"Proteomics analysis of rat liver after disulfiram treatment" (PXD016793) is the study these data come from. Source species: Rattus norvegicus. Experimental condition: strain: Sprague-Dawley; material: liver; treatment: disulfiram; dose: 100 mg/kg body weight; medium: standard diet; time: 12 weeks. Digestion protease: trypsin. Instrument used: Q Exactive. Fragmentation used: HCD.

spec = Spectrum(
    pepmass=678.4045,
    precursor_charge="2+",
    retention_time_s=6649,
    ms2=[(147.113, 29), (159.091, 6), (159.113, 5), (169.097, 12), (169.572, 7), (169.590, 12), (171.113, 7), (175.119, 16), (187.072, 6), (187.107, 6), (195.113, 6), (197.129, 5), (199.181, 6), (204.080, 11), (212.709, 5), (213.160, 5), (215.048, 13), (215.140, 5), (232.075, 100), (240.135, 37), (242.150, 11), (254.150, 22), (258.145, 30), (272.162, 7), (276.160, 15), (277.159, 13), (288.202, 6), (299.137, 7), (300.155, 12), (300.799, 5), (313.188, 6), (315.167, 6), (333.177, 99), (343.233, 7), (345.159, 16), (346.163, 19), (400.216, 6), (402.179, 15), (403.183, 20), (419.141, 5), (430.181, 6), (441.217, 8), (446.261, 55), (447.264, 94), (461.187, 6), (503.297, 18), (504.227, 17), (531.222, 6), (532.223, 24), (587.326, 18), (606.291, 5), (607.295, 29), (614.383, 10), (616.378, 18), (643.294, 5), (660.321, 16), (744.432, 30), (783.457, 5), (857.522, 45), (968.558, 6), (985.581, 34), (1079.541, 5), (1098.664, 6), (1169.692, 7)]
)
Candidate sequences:
1. VSALQLQLSQLR - 0.99
Formula: C59H106N18O18 | Theoretical neutral mass: 1354.7932 Da | Error: +0.9 ppm | Cleavages seen: 9 of 11 | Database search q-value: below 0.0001 | Source protein: RUN and FYVE domain-containing protein 1 (Rufy1, F1LR42) | Taxon: Rattus norvegicus | Precursor neutral mass: 1354.794 Da
Annotation: a2 = 159.113, b2-H2O = 169.097, y1 = 175.119, b2 = 187.107, b3-H2O = 240.135, internal-SAL-H2O = 254.150, b3 = 258.145, internal-SAL = 272.162, y2 = 288.202, internal-ALQ = 313.188, internal-SALQ = 400.216, y4 = 503.297, y5 = 616.378, y6 = 744.432, y7 = 857.522, y8-NH3 = 968.558, y8 = 985.581, y9 = 1098.664, y10 = 1169.692